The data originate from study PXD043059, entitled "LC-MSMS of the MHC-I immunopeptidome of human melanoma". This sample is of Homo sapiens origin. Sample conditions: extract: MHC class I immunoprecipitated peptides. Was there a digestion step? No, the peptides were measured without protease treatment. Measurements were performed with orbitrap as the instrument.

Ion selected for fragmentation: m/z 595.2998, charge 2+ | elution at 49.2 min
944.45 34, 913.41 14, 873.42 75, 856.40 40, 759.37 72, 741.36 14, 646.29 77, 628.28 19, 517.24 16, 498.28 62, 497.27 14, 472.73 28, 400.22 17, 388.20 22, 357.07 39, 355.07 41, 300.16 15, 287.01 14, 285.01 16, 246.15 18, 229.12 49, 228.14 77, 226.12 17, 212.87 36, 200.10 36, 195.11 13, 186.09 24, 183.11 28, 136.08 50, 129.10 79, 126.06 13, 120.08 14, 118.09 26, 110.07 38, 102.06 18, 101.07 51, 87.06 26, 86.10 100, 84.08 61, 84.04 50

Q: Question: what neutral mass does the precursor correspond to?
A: 1188.585 Da, calculated as (m/z − 1.00728) × 2.

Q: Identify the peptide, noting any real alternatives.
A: KMQEELNAQV, confident

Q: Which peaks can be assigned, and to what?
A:
84.04  immonium E-H2O
84.08  immonium K-NH3
86.10  immonium L/I
87.06  immonium N
101.07  immonium Q
102.06  immonium E
118.09  y1
186.09  int NA
200.10  int AQ
228.14  y2-H2O
229.12  y2-NH3
246.15  y2
300.16  y3-NH3
388.20  b3
472.73  b8 2+
517.24  b4
628.28  b5-H2O
646.29  b5
741.36  b6-H2O
759.37  b6
856.40  b7-NH3
873.42  b7
944.45  b8

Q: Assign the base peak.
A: You are looking at immonium L/I at m/z 86.10, which corresponds to the immonium ion of leucine or isoleucine.